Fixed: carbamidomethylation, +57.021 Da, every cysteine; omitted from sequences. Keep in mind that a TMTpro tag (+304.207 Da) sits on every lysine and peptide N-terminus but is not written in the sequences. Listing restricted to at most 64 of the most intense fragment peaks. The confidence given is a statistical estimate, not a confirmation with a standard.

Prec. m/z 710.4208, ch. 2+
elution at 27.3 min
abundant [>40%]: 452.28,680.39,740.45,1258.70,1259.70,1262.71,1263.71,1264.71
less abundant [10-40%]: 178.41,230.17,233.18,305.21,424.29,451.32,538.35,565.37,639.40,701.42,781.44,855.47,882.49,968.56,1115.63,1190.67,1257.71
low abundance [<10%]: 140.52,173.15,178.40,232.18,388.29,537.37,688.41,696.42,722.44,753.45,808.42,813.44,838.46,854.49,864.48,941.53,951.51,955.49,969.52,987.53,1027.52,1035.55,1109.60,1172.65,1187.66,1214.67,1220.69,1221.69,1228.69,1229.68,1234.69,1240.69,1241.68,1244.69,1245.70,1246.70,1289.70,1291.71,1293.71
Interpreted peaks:
680.39 → b_3
452.28 → b_1
740.45 → y_4
855.47 → y_5
968.56 → y_6
565.37 → b_2
538.35 → y_2
451.32 → y_1
305.21 → intact tag
639.40 → y_3
882.49 → b_5
424.29 → a_1
781.44 → b_4
701.42 → precursor-H2O 2+
969.52 → b_6
951.51 → b_6-H2O
864.48 → b_5-H2O
537.37 → a_2
854.49 → a_5
941.53 → a_6
753.45 → a_4
722.44 → y_4-H2O
Match: FIDTTSK
Match confidence: confident
Next best: -
Formula: C52[13C]14H108N10[15N]4O19; Monoisotopic mass: 1418.8266 Da; Precursor error: +0.3 ppm; Explained intensity: 43%

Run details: The sample was obtained from Homo sapiens. Sample details: strain: HCT116; material: cell lysate; extract: soluble fraction after 48-58 °C heat gradient; multiplexed treatments: water control, O-acetyl-ADP-ribose, ADP-ribose, nicotinamide, NAD, AMP (1 mM each). The digestion used trypsin. Peptides were fragmented with HCD and the spectra were recorded on Orbitrap Fusion Lumos.